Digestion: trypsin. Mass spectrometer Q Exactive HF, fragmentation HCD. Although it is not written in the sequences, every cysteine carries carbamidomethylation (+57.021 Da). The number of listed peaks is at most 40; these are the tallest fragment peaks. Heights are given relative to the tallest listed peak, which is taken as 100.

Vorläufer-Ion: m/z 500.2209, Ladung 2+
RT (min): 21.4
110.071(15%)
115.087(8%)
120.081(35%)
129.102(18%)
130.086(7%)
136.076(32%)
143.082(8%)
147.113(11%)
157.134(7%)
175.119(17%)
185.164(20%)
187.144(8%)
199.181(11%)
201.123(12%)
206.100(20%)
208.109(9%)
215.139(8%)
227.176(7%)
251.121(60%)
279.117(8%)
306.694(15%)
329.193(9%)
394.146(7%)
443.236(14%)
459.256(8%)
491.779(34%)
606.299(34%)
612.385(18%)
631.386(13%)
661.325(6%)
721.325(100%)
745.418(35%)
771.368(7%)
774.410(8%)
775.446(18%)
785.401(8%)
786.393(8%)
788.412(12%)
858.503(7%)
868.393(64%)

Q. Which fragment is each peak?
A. 175.119 = y1, 329.193 = y3, 443.236 = y4, 606.299 = y5, 721.325 = y6, 868.393 = y7, 279.117 = b2, 394.146 = b3, 251.121 = a2, 120.081 = imm F, 136.076 = imm Y

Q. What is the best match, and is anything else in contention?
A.
1) MFDYNGPR (prob. 0.99)

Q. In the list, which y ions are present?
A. y1, y3, y4, y5, y6 and y7.